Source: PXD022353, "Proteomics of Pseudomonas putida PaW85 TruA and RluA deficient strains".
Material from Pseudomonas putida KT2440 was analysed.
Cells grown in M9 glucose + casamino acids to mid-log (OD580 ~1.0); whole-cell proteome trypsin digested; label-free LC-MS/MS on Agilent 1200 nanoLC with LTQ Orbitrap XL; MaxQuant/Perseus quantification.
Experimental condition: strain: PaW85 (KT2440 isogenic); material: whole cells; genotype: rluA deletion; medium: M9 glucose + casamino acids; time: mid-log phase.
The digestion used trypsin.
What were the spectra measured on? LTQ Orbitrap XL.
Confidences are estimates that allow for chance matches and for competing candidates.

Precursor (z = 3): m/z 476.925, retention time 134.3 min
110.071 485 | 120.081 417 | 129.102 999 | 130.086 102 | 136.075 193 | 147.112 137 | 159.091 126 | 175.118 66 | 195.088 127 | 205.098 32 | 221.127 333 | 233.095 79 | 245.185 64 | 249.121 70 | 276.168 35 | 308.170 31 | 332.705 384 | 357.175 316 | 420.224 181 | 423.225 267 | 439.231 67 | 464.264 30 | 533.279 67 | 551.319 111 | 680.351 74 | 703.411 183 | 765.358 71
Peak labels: {"y1 +K": 147.112, "y3 +FE": 423.225, "y4 +K": 551.319, "y4²⁺": 276.168, "y5²⁺ +L": 332.705, "y10³⁺": 420.224, "y11³⁺ +G": 439.231, "b3 +LGH": 308.170, "b5 +GV": 464.264, "b7 +WD": 765.358, "y1-H2O": 129.102, "y1-NH3": 130.086, "int GH": 195.088, "immonium H": 110.071, "immonium F": 120.081, "immonium W": 159.091}
Match: LGHGVWDLKFEK
Estimated probability: 99%
Molecular formula: C68H101N17O17
Monoisotopic mass: 1427.7561 Da
Explained intensity: 71%
Backbone bonds with an ion: 8 of 11
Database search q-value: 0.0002
Protein: tRNA (guanine-N(7)-)-methyltransferase (trmB, Q88CS7)
Location: 227-238
Measured neutral mass: 1427.753 Da
Order not shown by the fragments: G4-V5, W6-D7, F10-E11